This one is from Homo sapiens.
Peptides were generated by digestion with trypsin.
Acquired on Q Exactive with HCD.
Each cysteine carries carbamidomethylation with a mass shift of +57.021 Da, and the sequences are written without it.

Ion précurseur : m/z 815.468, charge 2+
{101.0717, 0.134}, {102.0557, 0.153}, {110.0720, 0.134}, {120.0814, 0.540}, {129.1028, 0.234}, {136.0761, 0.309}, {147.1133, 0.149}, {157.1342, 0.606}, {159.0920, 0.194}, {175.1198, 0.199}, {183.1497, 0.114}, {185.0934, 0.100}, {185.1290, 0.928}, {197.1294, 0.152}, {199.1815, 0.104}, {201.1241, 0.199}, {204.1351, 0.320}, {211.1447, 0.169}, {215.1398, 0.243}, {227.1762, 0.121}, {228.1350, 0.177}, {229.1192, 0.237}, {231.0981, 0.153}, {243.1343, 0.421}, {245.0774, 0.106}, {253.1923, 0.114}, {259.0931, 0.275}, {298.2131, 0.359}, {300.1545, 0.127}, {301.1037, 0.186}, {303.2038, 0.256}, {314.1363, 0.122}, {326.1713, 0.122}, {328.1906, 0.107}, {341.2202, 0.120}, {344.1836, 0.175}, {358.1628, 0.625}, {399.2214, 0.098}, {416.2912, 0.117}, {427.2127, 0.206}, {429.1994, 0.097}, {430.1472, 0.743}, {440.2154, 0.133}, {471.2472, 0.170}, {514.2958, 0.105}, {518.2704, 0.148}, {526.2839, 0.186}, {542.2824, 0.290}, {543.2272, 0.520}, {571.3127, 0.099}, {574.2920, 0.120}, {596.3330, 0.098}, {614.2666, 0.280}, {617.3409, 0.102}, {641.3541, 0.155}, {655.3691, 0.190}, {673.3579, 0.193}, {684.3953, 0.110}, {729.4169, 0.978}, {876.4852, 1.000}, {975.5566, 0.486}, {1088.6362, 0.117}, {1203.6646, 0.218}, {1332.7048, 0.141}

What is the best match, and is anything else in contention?
1. AILEDLVFPSEIVGK	0.99

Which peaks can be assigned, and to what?
147.1133 y1
204.1351 y2
303.2038 y3
416.2912 y4
729.4169 y7
876.4852 y8
975.5566 y9
1088.6362 y10
1203.6646 y11
1332.7048 y12
185.1290 b2
298.2131 b3
542.2824 b5
655.3691 b6
129.1028 y1-H2O
157.1342 a2
185.0934 internal PS
199.1815 internal IL-CO
201.1241 internal DL-CO
215.1398 internal LE-CO
227.1762 internal IL
229.1192 internal DL
243.1343 internal LE
245.0774 internal ED
314.1363 internal PSE
328.1906 internal DLV
358.1628 internal LED
471.2472 internal ILED
102.0557 imm. E
120.0814 imm. F